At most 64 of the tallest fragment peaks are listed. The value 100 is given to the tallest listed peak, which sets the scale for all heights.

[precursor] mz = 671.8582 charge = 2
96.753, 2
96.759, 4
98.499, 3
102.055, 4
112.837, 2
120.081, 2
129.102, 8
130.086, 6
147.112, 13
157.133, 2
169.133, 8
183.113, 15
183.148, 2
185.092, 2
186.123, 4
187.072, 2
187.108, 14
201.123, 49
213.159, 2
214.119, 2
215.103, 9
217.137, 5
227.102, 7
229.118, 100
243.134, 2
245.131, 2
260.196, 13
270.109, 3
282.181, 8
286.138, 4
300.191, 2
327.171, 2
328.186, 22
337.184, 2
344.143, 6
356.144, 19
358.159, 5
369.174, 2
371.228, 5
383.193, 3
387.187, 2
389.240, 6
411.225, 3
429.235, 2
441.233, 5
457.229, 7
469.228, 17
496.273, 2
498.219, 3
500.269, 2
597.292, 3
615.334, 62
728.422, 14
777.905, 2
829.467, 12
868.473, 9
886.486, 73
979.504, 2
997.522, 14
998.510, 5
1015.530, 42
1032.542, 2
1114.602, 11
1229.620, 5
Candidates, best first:
#1 LN(+0.98)VEGTLPEEIK	very high, 99%
Modifications: deamidation on N2 | Monoisotopic mass: 1341.7028 Da | Mass error: -0.7 ppm | Intensity explained: 86% | Bond coverage: 10 of 11 | From protein: Lipoxygenase domain-containing protein (TRIADDRAFT_63720, B3RR87) | Measured neutral mass: 1341.702 Da | Order taken from the database: P8-E9
Peak labels:
96.753, 2 = ?
96.759, 4 = ?
98.499, 3 = ?
102.055, 4 = E immonium
112.837, 2 = ?
120.081, 2 = ?
129.102, 8 = y1-H2O
130.086, 6 = y1-NH3
147.112, 13 = y1
157.133, 2 = ?
169.133, 8 = ?
183.113, 15 = ?
183.148, 2 = ?
185.092, 2 = ?
186.123, 4 = ?
187.072, 2 = internal EG
187.108, 14 = internal N(+0.98)V-CO
201.123, 49 = a2
213.159, 2 = ?
214.119, 2 = ?
215.103, 9 = internal N(+0.98)V
217.137, 5 = ?
227.102, 7 = internal PE
229.118, 100 = b2
243.134, 2 = internal EI
245.131, 2 = ?
260.196, 13 = y2
270.109, 3 = ?
282.181, 8 = ?
286.138, 4 = internal VEG
300.191, 2 = a3
327.171, 2 = ?
328.186, 22 = b3
337.184, 2 = ?
344.143, 6 = internal N(+0.98)VE
356.144, 19 = internal PEE
358.159, 5 = ?
369.174, 2 = ?
371.228, 5 = y3-H2O
383.193, 3 = ?
387.187, 2 = internal VEGT
389.240, 6 = y3
411.225, 3 = ?
429.235, 2 = a4
441.233, 5 = internal TLPE
457.229, 7 = b4
469.228, 17 = internal LPEE
496.273, 2 = ?
498.219, 3 = ?
500.269, 2 = y4-H2O
597.292, 3 = b6-H2O
615.334, 62 = y5
728.422, 14 = y6
777.905, 2 = ?
829.467, 12 = y7
868.473, 9 = y8-H2O
886.486, 73 = y8
979.504, 2 = ?
997.522, 14 = y9-H2O
998.510, 5 = y9-NH3
1015.530, 42 = y9
1032.542, 2 = ?
1114.602, 11 = y10
1229.620, 5 = y11

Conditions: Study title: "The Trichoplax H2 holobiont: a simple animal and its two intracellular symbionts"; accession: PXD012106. The sample was sourced from Trichoplax sp. H2. Sample conditions: material: whole animals. Enzymatic digestion was performed using trypsin. Instrument: Q Exactive; fragmentation: HCD.